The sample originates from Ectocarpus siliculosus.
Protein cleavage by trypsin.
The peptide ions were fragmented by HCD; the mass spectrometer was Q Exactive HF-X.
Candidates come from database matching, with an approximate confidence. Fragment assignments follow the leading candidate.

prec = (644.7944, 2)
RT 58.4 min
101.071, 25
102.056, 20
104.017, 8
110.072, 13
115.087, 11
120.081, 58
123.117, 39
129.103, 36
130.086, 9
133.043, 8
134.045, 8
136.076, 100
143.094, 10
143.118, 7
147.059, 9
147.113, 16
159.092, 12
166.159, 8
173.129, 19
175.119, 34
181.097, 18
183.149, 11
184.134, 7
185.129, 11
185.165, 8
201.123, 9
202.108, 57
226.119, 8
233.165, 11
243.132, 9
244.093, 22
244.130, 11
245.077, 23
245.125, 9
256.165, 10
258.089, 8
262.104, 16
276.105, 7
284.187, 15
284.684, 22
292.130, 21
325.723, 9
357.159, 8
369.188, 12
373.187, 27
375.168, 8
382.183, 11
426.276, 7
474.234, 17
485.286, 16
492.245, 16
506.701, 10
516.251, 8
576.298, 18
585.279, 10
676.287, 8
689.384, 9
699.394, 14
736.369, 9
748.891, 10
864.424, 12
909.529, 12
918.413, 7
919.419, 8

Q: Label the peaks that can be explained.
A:
ion	m/z
y1 +D	134.045
y2 +Q	262.104
b2 +KD	244.130
b4 +FT	492.245
b6 +PF	736.369
b7 +Q	864.424
y2-H2O	244.093
y2-NH3	245.077
b2-H2O	226.119
b3-H2O	373.187
b4-H2O	474.234
Q immonium	101.071
F immonium	120.081
Y immonium	136.076

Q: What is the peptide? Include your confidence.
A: KDFTPFQYQD
Reliability: 99%

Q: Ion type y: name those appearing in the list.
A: y1 and y2.

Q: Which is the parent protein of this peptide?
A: Cytochrome c peroxidase, mitochondrial (Esi_0009_0009, D8LTK5), residues 290 to 299.